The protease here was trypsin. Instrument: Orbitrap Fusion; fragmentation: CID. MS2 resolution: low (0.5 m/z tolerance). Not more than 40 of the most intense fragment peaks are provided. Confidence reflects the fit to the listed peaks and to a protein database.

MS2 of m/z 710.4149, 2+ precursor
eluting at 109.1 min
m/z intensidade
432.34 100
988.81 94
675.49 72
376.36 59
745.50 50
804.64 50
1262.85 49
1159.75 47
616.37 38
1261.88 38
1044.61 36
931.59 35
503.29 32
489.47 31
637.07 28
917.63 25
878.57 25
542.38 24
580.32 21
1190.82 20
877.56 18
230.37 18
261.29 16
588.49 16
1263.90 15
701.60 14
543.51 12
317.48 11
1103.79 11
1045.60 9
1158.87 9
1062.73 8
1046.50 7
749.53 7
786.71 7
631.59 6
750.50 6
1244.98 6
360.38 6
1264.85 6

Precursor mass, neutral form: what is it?
It is 1418.815 Da, since (m/z − 1.00728) × 2 gives that value.

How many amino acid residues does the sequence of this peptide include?
8 residues in total.

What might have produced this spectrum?
1. (tmt)-SDAIEWLK(tmt)	confident, 99%

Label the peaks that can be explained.
317.48 = b1 | 376.36 = y1 | 432.34 = b2 | 489.47 = y2 | 503.29 = b3 | 588.49 = a4 | 616.37 = b4 | 675.49 = y3 | 701.60 = prec-H2O++ | 745.50 = b5 | 786.71 = y4-H2O | 804.64 = y4 | 917.63 = y5 | 931.59 = b6 | 988.81 = y6 | 1044.61 = b7 | 1045.60 = b7 iso1 | 1103.79 = y7

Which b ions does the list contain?
b1, b2, b3, b4, b5, b6 and b7.

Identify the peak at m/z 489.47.
You are looking at y2 at m/z 489.47, which corresponds to the last 2 residues (LK), charge 1+.

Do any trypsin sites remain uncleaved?
No.

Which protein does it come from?
Asparagine--tRNA ligase, cytoplasmic (Nars1, Q8BP47), residues 405 to 412.